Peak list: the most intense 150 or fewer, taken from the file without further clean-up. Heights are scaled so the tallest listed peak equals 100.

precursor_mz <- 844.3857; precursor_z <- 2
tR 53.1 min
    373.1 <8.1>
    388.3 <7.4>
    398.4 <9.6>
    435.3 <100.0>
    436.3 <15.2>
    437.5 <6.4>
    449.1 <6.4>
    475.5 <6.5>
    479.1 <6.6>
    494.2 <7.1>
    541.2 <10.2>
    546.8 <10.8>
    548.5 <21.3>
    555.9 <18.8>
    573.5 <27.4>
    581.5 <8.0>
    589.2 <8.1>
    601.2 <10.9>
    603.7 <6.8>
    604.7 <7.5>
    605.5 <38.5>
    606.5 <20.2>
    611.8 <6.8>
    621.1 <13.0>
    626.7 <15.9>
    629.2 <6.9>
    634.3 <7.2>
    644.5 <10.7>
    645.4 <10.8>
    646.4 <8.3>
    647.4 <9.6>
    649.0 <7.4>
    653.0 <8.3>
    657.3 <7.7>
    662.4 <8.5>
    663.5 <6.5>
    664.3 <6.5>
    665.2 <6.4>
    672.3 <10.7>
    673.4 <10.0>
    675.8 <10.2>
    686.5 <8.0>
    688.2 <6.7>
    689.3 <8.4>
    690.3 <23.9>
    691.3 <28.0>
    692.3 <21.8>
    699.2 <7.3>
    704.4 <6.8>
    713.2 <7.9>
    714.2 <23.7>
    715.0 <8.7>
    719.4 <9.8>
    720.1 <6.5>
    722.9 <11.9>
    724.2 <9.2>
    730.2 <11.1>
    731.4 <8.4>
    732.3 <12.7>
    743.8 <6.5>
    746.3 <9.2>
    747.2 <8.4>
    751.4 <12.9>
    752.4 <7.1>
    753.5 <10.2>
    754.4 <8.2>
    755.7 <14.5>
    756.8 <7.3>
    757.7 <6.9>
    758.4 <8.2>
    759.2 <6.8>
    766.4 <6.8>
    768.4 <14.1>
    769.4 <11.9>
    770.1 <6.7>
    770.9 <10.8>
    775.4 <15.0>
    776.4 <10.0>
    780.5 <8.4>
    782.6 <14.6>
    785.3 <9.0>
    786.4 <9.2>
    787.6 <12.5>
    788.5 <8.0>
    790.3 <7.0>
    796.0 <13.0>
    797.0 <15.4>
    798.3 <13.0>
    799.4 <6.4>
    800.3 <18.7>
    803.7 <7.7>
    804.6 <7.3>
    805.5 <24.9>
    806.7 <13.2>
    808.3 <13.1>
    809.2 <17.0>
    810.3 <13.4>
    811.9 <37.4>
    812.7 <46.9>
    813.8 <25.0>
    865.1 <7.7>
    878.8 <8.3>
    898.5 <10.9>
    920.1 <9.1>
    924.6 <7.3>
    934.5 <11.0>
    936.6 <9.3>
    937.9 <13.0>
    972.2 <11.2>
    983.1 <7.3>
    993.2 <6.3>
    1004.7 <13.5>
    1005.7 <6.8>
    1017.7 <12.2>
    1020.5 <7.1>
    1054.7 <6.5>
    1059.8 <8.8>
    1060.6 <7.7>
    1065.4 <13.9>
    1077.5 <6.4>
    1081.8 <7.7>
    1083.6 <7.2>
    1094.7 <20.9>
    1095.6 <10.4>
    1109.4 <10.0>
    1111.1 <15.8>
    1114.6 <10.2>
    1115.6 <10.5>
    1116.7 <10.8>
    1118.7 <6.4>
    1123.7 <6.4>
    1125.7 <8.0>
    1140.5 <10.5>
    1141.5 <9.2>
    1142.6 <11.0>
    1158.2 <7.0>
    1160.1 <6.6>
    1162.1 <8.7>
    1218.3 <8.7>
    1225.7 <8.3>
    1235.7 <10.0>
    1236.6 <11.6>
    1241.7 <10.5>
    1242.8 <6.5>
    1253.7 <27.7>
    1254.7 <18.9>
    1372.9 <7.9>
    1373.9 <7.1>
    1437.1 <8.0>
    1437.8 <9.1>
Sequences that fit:
1. TSEEFC[+57.0215]ESLGLPYR, 99%
Mods: carbamidomethylation on C6
Theoretical neutral mass: 1686.7559 Da
Precursor mass error: +0.5 ppm
Bonds covered: 7 of 13
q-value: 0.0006
Taxon: Trypanosoma cruzi
Neutral mass: 1686.757 Da
Residues whose order the peaks leave open: T1-E4, S8-L9, P12-R14
Peak assignments: 435.3 y3, 548.5 y4, 605.5 y5, 805.5 y7, 1094.7 y9, 1241.7 y10, 754.4 b6, 1083.6 b9, 1140.5 b10, 1253.7 b11, 787.6 y7-H2O, 1077.5 y9-NH3, 436.3 y3 13C, 606.5 y5 13C, 806.7 y7 13C, 1095.6 y9 13C, 1141.5 b10 13C, 1242.8 y10 13C, 1254.7 b11 13C

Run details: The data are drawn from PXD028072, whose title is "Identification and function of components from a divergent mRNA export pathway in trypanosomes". Species sampled: Trypanosoma cruzi Dm28c. The peptides come from proteins digested with trypsin. Spectrometer: LTQ Orbitrap XL ETD. MS2 resolution: low (0.5 m/z tolerance).